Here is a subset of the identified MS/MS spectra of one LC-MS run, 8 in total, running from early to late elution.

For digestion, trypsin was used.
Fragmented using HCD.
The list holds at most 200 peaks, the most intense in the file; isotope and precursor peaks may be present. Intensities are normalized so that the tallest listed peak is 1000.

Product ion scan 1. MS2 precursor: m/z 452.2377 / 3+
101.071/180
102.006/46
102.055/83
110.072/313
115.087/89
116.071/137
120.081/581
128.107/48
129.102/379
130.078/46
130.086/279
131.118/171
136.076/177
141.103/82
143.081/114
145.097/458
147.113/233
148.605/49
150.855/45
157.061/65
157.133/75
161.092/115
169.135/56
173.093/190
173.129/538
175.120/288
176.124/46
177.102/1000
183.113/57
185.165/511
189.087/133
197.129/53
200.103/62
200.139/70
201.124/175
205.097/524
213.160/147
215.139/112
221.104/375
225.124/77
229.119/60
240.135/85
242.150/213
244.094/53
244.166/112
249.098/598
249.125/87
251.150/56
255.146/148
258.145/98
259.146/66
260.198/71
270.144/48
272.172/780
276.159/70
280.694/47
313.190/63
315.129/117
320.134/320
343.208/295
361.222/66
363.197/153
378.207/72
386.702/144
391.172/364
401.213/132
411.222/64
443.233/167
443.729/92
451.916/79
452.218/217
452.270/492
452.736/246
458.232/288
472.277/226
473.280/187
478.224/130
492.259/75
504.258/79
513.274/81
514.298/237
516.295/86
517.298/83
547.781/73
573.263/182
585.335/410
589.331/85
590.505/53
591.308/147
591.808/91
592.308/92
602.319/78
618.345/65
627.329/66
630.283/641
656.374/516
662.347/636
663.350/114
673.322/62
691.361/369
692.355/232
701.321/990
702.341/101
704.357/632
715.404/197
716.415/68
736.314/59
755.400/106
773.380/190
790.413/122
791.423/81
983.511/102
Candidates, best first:
1. TAAQDIHETQLK (strong)
Chemical formula: C57H95N17O21
Explained intensity: 14%
Bonds covered: 7 of 11
Precursor neutral mass: 1353.691 Da
Order taken from the database: A3-Q4, D5-I6, E8-Q10
Identified fragments: 101.071 = imm(Q), 102.055 = imm(E), 110.072 = imm(H), 129.102 = y_1-H2O, 130.086 = y_1-NH3, 145.097 = a_2, 147.113 = y_1, 173.093 = b_2, 260.198 = y_2, 378.207 = y_6^2, 472.277 = y_4-NH3, 492.259 = y_8^2, 547.781 = y_9-NH3^2, 618.345 = y_5, 627.329 = y_11^2, 755.400 = y_6, 983.511 = y_8

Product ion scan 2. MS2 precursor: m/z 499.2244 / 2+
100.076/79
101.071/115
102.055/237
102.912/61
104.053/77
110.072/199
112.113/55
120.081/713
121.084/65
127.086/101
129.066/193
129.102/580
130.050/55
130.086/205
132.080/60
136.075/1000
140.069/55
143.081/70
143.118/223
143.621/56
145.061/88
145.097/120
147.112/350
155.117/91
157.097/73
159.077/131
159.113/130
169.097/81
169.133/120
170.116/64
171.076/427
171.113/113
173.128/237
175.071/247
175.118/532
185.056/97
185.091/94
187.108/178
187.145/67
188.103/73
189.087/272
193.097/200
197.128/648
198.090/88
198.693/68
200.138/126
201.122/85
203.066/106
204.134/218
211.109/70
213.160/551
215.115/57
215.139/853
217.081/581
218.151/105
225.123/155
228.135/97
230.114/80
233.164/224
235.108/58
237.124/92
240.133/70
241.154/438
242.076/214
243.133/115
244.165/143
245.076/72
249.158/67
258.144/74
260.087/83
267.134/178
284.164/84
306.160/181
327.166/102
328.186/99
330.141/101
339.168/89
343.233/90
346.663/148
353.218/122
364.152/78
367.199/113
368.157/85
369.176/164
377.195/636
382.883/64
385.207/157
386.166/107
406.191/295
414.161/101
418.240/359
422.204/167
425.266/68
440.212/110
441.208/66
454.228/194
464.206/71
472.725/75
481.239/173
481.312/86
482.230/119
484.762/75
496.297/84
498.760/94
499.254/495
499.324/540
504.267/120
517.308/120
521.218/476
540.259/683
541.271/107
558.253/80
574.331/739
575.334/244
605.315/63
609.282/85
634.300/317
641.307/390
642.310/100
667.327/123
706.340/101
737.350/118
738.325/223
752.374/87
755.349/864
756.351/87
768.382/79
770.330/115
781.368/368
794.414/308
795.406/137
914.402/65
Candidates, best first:
1. TDFIDSDGK (very strong)
Chemical formula: C42H64N10O18
Explained intensity: 18%
Bonds covered: 6 of 8
Precursor neutral mass: 996.434 Da
Order taken from the database: T1-D2, S6-D7
Identified fragments: 120.081 = imm(F), 121.084 = imm(F) isotope, 129.102 = y_1-H2O, 130.086 = y_1-NH3, 147.112 = y_1, 187.108 = y_2-NH3, 189.087 = a_2, 204.134 = y_2, 217.081 = b_2, 364.152 = b_3, 406.191 = y_4, 521.218 = y_5, 634.300 = y_6, 781.368 = y_7

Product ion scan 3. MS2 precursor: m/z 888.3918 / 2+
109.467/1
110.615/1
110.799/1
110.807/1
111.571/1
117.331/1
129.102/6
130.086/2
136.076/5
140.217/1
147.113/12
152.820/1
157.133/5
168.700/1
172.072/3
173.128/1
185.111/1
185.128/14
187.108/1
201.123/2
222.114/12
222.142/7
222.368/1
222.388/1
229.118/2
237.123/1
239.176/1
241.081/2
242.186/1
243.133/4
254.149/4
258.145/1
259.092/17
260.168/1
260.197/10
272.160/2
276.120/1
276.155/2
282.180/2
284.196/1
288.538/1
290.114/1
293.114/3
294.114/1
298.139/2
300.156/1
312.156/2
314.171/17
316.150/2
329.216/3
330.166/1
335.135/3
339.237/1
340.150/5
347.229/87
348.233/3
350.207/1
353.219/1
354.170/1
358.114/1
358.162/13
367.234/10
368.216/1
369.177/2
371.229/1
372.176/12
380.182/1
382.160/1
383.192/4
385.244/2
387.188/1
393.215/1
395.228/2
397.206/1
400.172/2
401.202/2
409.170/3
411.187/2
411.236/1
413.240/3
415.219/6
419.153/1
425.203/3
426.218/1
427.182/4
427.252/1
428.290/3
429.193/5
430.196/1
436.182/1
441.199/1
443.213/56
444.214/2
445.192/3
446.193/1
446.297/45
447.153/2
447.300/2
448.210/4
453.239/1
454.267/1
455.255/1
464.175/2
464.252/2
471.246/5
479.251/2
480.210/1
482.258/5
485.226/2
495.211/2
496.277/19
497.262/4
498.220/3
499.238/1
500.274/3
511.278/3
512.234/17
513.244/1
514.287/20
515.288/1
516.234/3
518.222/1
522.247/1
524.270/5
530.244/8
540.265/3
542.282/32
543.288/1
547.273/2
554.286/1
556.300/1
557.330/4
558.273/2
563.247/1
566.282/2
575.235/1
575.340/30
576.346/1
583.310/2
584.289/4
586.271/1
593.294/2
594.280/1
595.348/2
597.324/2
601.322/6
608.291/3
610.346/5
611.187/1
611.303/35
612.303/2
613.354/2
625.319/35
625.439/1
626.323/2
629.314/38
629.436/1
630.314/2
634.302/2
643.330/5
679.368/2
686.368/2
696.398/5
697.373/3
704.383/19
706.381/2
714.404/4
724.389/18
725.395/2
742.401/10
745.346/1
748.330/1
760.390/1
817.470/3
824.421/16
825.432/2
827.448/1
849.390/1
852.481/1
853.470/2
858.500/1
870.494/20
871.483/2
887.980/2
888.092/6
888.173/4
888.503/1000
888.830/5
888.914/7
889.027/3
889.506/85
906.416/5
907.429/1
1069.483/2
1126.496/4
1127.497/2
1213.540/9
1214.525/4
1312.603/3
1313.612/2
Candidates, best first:
1. GNYEVSGYGSQSVGDEK (strong)
Chemical formula: C74H110N20O31
Explained intensity: 4%
Bonds covered: 13 of 16
Precursor neutral mass: 1774.769 Da
Order taken from the database: G1-N2, S10-Q11, G14-D15
Identified fragments: 129.102 = y_1-H2O, 130.086 = y_1-NH3, 136.076 = imm(Y), 147.113 = y_1, 172.072 = b_2, 258.145 = y_2-H2O, 276.155 = y_2, 335.135 = b_3, 425.203 = y_8^2, 430.196 = y_4-H2O, 436.182 = a_4, 447.153 = b_4-NH3, 448.210 = y_4, 464.175 = b_4, 530.244 = y_5-NH3, 547.273 = y_5, 563.247 = b_5, 634.302 = y_6, 745.346 = y_7-NH3, 849.390 = y_8, 906.416 = y_9, 1069.483 = y_10, 1126.496 = y_11, 1127.497 = y_11 isotope, 1213.540 = y_12, 1312.603 = y_13, 1313.612 = y_13 isotope

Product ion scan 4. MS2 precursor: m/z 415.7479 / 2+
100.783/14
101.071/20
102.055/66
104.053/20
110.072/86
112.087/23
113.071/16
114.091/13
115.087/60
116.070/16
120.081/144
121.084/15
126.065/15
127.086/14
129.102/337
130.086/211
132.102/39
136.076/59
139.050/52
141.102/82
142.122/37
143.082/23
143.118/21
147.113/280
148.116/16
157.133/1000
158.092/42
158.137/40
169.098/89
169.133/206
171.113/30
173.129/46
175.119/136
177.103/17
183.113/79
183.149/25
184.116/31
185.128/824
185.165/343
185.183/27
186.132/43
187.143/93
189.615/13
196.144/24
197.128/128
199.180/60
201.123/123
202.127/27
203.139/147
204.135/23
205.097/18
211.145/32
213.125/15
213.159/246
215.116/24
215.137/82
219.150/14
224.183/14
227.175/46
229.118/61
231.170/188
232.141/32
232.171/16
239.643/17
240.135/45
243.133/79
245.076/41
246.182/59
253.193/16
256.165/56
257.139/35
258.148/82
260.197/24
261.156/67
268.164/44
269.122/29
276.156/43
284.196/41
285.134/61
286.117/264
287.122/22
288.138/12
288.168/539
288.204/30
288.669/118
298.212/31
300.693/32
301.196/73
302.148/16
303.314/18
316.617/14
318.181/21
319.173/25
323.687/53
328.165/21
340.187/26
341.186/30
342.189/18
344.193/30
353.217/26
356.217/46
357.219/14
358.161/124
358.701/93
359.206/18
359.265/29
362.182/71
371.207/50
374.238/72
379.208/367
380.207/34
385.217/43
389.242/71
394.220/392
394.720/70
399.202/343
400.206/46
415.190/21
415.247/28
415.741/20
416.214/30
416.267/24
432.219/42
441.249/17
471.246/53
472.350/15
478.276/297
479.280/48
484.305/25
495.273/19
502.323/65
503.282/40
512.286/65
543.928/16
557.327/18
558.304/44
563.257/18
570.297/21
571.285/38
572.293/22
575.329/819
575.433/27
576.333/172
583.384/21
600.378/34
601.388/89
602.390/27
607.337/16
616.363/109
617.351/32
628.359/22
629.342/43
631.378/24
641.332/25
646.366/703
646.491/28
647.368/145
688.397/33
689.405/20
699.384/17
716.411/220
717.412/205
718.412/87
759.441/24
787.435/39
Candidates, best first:
1. AIAPVFGR (very strong)
Chemical formula: C39H63N11O9
Explained intensity: 46%
Bonds covered: 6 of 7
Precursor neutral mass: 829.481 Da
Order taken from the database: A1-I2
Identified fragments: 112.087 = imm(R-NH3), 120.081 = imm(F), 121.084 = imm(F) isotope, 141.102 = int. AP-CO, 157.133 = a_2, 158.092 = y_1-NH3, 158.137 = a_2 isotope, 169.098 = int. AP, 169.133 = int. PV-CO, 175.119 = y_1, 177.103 = int. FG-CO, 185.128 = b_2, 186.132 = b_2 isotope, 197.128 = int. PV, 205.097 = int. FG, 215.116 = y_2-NH3, 232.141 = y_2, 239.643 = y_4^2, 256.165 = b_3, 268.164 = int. APV, 288.168 = y_5^2, 288.669 = y_5^2 isotope, 323.687 = y_6^2, 353.217 = b_4, 362.182 = y_3-NH3, 379.208 = y_3, 478.276 = y_4, 479.280 = y_4 isotope, 558.304 = y_5-NH3, 575.329 = y_5, 576.333 = y_5 isotope, 629.342 = y_6-NH3, 646.366 = y_6, 647.368 = y_6 isotope

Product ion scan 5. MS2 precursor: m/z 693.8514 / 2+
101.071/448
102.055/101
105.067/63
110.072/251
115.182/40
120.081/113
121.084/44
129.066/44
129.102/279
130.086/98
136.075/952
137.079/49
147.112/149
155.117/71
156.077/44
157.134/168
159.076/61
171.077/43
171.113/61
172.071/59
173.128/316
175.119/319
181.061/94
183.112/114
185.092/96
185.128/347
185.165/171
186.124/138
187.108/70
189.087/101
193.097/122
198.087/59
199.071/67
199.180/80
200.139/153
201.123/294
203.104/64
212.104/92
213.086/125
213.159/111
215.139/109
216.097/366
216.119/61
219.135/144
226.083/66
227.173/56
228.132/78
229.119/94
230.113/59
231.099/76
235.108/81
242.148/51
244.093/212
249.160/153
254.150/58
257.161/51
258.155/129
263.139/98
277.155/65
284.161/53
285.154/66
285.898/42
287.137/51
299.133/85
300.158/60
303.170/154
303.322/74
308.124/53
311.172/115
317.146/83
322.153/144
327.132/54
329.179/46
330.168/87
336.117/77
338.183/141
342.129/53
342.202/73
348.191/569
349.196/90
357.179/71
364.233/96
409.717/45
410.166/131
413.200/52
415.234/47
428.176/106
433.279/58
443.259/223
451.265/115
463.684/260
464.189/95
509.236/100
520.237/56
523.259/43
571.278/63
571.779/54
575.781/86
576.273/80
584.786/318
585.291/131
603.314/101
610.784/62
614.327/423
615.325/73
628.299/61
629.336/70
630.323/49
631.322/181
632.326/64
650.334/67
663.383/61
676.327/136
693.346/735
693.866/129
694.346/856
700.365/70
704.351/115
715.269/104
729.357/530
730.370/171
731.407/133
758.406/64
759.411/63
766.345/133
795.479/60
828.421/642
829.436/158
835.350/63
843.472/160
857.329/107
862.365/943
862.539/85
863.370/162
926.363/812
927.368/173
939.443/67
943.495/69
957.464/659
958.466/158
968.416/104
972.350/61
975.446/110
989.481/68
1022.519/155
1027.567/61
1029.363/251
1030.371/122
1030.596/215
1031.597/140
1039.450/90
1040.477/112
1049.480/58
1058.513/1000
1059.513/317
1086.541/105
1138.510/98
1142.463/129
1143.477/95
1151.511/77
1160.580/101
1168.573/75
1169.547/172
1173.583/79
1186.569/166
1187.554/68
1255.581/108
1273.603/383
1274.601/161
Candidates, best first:
1. ISQTEVDYLYR (very strong)
Chemical formula: C62H95N15O21
Explained intensity: 33%
Bonds covered: 10 of 10
Precursor neutral mass: 1385.688 Da
Order taken from the database: none
Identified fragments: 101.071 = imm(Q), 102.055 = imm(E), 136.075 = imm(Y), 137.079 = imm(Y) isotope, 173.128 = a_2, 175.119 = y_1, 183.112 = b_2-H2O, 201.123 = b_2, 299.133 = int. SQT-H2O, 311.172 = b_3-H2O, 317.146 = int. SQT, 329.179 = b_3, 338.183 = y_2, 413.200 = b_4-NH3, 451.265 = y_3, 584.786 = y_9-H2O^2, 585.291 = y_9-H2O^2 isotope, 614.327 = y_4, 615.325 = y_4 isotope, 628.299 = y_10-H2O^2, 729.357 = y_5, 828.421 = y_6, 957.464 = y_7, 958.466 = y_7 isotope, 1058.513 = y_8, 1059.513 = y_8 isotope, 1169.547 = y_9-NH3, 1186.569 = y_9, 1255.581 = y_10-H2O, 1273.603 = y_10, 1274.601 = y_10 isotope

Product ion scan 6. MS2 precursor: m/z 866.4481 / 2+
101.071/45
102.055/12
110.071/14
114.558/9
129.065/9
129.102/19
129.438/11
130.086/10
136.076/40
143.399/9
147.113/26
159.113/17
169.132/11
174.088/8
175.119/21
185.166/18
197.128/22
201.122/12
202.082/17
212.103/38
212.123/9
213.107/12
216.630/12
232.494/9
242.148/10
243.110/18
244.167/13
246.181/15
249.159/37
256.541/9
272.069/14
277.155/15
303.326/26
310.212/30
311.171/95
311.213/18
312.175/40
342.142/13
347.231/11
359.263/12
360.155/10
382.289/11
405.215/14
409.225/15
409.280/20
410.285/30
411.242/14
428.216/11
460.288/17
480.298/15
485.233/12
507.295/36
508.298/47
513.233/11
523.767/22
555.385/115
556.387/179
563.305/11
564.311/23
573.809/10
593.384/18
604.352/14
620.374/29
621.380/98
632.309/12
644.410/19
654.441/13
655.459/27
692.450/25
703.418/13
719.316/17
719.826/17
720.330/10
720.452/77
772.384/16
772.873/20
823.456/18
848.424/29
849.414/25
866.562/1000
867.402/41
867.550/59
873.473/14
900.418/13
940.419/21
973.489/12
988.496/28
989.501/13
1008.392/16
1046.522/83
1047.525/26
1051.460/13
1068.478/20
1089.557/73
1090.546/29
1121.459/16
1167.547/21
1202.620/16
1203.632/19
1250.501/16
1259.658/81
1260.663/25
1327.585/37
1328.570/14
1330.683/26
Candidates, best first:
1. ISNSAGLTDNDAITLAR (strong)
Chemical formula: C71H122N22O28
Explained intensity: 10%
Bonds covered: 10 of 16
Precursor neutral mass: 1730.882 Da
Order taken from the database: I1-S2, N3-S4, N10-D11, A12-I13, T14-A16
Identified fragments: 175.119 = y_1, 201.122 = b_2, 460.288 = y_4, 513.233 = b_6-NH3, 644.410 = y_6, 873.473 = y_8, 988.496 = y_9, 989.501 = y_9 isotope, 1089.557 = y_10, 1202.620 = y_11, 1203.632 = y_11 isotope, 1259.658 = y_12, 1260.663 = y_12 isotope, 1330.683 = y_13

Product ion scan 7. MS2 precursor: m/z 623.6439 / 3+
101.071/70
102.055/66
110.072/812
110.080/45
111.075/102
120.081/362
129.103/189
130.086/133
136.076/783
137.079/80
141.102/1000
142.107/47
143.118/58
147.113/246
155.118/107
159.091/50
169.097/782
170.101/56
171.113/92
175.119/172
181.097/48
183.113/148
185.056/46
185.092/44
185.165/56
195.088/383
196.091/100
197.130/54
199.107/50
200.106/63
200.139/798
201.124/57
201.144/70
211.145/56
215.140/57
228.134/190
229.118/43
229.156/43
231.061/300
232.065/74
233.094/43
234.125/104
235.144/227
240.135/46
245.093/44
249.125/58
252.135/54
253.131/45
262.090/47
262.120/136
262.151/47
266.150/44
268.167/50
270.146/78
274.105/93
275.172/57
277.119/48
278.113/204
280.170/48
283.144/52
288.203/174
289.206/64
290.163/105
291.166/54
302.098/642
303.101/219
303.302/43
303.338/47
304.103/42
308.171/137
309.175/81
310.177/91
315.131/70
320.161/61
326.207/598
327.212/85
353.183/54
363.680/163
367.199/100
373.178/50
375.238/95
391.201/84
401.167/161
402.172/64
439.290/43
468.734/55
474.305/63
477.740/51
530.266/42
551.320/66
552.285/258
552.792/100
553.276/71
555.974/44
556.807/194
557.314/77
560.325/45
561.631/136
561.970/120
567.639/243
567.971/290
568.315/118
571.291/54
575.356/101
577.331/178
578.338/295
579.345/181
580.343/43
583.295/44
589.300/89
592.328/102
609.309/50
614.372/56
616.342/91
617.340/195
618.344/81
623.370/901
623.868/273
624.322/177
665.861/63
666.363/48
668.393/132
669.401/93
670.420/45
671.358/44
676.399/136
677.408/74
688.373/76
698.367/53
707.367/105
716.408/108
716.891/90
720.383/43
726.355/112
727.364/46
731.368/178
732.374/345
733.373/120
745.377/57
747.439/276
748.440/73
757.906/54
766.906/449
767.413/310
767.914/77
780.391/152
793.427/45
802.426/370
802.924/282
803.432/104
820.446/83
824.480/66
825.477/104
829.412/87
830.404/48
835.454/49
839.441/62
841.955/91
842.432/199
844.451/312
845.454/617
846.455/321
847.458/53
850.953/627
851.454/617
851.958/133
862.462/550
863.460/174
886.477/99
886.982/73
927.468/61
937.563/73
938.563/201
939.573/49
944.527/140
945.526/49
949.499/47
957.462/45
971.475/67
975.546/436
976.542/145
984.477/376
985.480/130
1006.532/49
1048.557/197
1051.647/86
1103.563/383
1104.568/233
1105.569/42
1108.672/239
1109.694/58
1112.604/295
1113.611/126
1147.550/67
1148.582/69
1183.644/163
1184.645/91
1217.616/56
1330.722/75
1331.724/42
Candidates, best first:
1. NLYNFNPGNFHYIQK (strong)
Chemical formula: C88H121N23O23
Explained intensity: 17%
Bonds covered: 9 of 14
Precursor neutral mass: 1867.910 Da
Order taken from the database: N1-L2, N4-F5, P7-N9, Y12-I13
Identified fragments: 101.071 = imm(Q), 110.072 = imm(H), 111.075 = imm(H) isotope, 120.081 = imm(F), 129.103 = y_1-H2O, 130.086 = y_1-NH3, 136.076 = imm(Y), 137.079 = imm(Y) isotope, 147.113 = y_1, 200.139 = a_2, 201.144 = a_2 isotope, 228.134 = b_2, 275.172 = y_2, 391.201 = b_3, 551.320 = y_4, 552.285 = y_9^2, 609.309 = y_10^2, 688.373 = y_5, 835.454 = y_6, 1103.563 = y_9, 1104.568 = y_9 isotope, 1105.569 = y_9 2nd isotope, 1217.616 = y_10
Likely interfering peptide: DDAVIDVNDLR [z=2] - 175.119 = y_1, 231.061 = b_2, 288.203 = y_2, 302.098 = b_3, 401.167 = b_4, 616.342 = y_5, 731.368 = y_6, 844.451 = y_7

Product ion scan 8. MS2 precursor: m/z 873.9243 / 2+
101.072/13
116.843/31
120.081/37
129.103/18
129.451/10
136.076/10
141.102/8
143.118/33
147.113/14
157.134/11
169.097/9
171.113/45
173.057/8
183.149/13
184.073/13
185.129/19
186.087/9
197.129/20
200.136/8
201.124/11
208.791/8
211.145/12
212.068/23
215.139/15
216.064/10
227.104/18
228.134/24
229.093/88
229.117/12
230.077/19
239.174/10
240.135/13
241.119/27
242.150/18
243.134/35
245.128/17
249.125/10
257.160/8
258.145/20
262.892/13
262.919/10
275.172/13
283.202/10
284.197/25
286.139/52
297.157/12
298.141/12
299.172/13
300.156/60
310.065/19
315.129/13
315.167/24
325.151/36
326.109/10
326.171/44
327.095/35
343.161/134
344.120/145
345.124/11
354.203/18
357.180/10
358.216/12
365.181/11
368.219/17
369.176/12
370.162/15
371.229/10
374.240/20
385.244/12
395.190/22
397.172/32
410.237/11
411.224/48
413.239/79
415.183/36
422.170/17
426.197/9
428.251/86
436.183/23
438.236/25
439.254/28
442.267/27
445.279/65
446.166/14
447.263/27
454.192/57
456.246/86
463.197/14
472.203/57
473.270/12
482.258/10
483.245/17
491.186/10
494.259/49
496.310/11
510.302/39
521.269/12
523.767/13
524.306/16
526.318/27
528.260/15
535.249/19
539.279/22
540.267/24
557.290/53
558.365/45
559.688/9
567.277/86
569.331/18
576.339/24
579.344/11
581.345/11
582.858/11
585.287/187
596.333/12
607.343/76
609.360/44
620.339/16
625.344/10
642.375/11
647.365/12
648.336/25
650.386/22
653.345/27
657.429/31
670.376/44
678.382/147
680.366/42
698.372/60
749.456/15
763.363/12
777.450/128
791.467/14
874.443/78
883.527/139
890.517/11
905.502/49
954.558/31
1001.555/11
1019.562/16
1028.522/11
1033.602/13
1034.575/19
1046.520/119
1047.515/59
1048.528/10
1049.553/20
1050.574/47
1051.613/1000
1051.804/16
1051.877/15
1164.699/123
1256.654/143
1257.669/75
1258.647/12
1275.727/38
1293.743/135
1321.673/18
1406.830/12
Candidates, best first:
1. NNDFPLPSVDLLC[+57.0215]DK (strong)
Chemical formula: C76H119N19O26S
Explained intensity: 15%
Bonds covered: 9 of 14
Precursor neutral mass: 1745.834 Da
Order taken from the database: P5-L6, P7-V9, C13-D14
Identified fragments: 120.081 = imm(F), 129.103 = y_1-H2O, 147.113 = y_1, 212.068 = b_2-NH3, 229.093 = b_2, 326.109 = b_3-H2O, 327.095 = b_3-NH3, 344.120 = b_3, 345.124 = b_3 isotope, 422.170 = y_3, 463.197 = a_4, 491.186 = b_4, 523.767 = y_9^2, 535.249 = y_4, 648.336 = y_5, 763.363 = y_6, 1046.520 = y_9, 1047.515 = y_9 isotope, 1256.654 = y_11, 1257.669 = y_11 isotope